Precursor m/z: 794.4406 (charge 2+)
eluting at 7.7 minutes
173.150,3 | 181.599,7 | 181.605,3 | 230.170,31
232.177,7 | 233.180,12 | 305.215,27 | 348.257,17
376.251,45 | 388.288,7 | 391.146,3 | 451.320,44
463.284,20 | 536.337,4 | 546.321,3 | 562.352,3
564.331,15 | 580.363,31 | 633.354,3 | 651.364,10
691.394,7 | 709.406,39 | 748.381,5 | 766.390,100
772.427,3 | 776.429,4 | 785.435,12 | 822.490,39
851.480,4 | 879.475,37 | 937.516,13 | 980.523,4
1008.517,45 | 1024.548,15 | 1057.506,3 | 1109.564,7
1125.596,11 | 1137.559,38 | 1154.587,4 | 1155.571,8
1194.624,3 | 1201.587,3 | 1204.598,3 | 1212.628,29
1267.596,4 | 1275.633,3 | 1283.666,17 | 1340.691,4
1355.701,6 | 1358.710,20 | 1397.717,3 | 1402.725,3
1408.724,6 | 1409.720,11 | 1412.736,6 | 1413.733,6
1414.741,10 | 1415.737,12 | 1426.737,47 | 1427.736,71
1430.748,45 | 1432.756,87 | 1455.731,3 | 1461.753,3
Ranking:
#1 [TMTpro]-ASTSDIEEK[TMTpro], 99%
Elemental formula: C55[13C]14H116N12[15N]4O25; Error: +1.1 ppm; Explained intensity: 58%; Backbone bonds with an ion: 8 of 8; Protein: Protein phosphatase 1 regulatory subunit 12A (Ppp1r12a, Q9DBR7); Location: 506-514; Neutral mass: 1586.867 Da; Cleavage: one end was not made by the enzyme; Residues whose order the peaks leave open: none
Peak identities:
intact tag	305.215
a1	348.257
b1	376.251
internal STSD	391.146
y1	451.320
b2	463.284
a3	536.337
b3-H2O	546.321
y2-H2O	562.352
b3	564.331
y2	580.363
b4-H2O	633.354
b4	651.364
y3-H2O	691.394
y3	709.406
b5-H2O	748.381
b5	766.390
parent-H2O 2+	785.435
y4	822.490
a6	851.480
b6	879.475
y5	937.516
a7	980.523
b7	1008.517
y6	1024.548
a8	1109.564
y7	1125.596
b8	1137.559
y8-H2O	1194.624
y8	1212.628

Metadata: Species sampled: Mus musculus. Experimental condition: multiplex: pooled TMTpro-16plex channels of mixed experimental conditions. The digestion used trypsin. Which instrument and fragmentation? Orbitrap Eclipse and HCD.